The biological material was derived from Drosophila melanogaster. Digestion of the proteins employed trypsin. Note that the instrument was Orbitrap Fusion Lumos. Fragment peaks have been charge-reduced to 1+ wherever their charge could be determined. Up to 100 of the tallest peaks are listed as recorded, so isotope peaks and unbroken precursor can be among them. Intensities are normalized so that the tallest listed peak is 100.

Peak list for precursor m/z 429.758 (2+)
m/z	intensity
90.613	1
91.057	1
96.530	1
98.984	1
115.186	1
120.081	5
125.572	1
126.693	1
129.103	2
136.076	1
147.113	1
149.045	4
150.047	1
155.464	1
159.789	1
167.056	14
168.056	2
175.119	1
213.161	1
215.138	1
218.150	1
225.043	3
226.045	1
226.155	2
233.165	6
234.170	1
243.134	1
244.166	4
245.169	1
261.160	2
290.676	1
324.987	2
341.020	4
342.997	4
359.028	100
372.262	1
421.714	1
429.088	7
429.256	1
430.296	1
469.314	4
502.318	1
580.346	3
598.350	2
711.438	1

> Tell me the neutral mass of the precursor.
857.501 Da = 2 × (m/z − 1.00728).

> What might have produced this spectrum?
FLEPKPK
P(correct): 98%

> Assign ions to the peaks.
  233.17 a2+
  120.08 immonium F
  244.17 y2+
  469.31 y4+
  580.35 y5-H2O+
  129.10 y1-H2O+
  261.16 b2+
  226.16 y2-H2O+
  598.35 y5+
  711.44 y6+
  147.11 y1+
  372.26 y3+
  290.68 y5-H2O++
  234.17 a2+ iso1
  245.17 y2+ iso1

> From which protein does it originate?
Protein argonaute-2 (AGO2, Q9VUQ5), residues 809 to 815; it is shared, with other genes numbering 1.

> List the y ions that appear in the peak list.
y1, y2, y3, y4, y5 and y6.